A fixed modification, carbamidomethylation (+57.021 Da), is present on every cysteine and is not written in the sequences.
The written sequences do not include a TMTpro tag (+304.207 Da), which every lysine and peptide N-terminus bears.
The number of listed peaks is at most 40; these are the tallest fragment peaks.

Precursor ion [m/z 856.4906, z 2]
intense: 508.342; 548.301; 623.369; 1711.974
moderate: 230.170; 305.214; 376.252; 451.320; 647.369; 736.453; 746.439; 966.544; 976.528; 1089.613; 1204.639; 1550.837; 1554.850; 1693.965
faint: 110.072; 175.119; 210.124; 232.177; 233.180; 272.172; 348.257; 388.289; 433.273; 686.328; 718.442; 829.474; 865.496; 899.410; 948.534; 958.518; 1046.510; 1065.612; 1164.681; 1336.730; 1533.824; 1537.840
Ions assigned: 451.32 y1 | 508.34 y2 | 623.37 y3 | 736.45 y4 | 865.50 y5 | 966.54 y6 | 1065.61 y7 | 1164.68 y8 | 1336.73 y10 | 376.25 b1 | 433.27 b2 | 548.30 b3 | 647.37 b4 | 746.44 b5 | 976.53 b7 | 1089.61 b8 | 1204.64 b9 | 718.44 y4-H2O | 948.53 y6-H2O | 829.47 b6-H2O | 958.52 b7-H2O | 348.26 a1 | 1711.97 precursor | 305.21 intact tag
Ranked matches:
1. AGDVVTEIN[Deamidated]GK | 99%
PTMs: deamidation on N9; Explained intensity: 77%; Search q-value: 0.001; From protein: Serine protease HTRA2, mitochondrial (HTRA2, A0A9F2RFU5); Neutral mass: 1710.967 Da

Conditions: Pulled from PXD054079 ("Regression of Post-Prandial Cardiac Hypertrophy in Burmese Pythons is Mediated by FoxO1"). Sample source (organism): Python bivittatus. Digestion: trypsin. Note that the instrument was Q Exactive HF-X. The software merged each recognised isotope cluster into one peak at charge 1.